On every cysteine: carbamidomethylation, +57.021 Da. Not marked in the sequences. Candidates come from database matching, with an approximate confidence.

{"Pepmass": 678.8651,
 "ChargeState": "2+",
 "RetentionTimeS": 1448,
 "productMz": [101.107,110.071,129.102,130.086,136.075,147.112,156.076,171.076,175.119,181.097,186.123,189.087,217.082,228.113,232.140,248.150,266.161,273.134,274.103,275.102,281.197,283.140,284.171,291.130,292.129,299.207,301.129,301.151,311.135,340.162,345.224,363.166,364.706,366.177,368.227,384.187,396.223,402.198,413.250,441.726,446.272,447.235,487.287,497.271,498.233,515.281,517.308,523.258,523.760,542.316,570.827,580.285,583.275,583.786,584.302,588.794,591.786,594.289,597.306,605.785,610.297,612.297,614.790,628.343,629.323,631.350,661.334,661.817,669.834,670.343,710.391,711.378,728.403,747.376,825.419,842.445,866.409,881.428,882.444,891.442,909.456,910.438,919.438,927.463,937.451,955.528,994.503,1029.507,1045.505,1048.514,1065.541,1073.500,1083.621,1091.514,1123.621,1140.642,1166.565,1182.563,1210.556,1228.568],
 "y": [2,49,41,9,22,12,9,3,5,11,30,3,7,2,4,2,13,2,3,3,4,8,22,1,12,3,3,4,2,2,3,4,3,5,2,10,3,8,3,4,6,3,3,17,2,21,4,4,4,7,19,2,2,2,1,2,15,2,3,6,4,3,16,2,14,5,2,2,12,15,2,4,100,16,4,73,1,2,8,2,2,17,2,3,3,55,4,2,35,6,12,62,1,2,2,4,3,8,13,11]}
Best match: TDGKLNPNATLGR
Estimated probability: 99%
PTMs: none; Elemental formula: C56H97N19O20; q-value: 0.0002; Cleavage: one end was not made by the enzyme; Residues the ladder does not order: none
Peak annotations:
101.107	imm(K)
175.119	y1
186.123	internal GK
189.087	a2
217.082	b2
232.140	y2
274.103	b3
283.140	internal PNA
299.207	internal GKL
301.151	internal DGK
345.224	y3
364.706	y7^2+
384.187	b4-H2O
402.198	b4
413.250	internal GKLN
446.272	y4
487.287	a5
497.271	b5-H2O
515.281	b5
517.308	y5
542.316	y10^2+
570.827	y11^2+
612.297	b6-NH3
628.343	y12^2+
629.323	b6
631.350	y6
710.391	y7-H2O
711.378	y7-NH3
728.403	y7
825.419	y8-NH3
842.445	y8
955.528	y9
1083.621	y10
1123.621	y11-NH3
1140.642	y11

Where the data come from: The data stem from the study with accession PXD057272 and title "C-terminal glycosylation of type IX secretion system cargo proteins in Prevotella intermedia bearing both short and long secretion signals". Sample species: Prevotella intermedia ATCC 25611 = DSM 20706. Sample details: strain: ATCC 25611; medium: brain-heart infusion and tryptic soy broth with hemin, vitamin K and cysteine; time: 24 h growth. The peptides result from digestion with trypsin. Spectra from Orbitrap Fusion Lumos.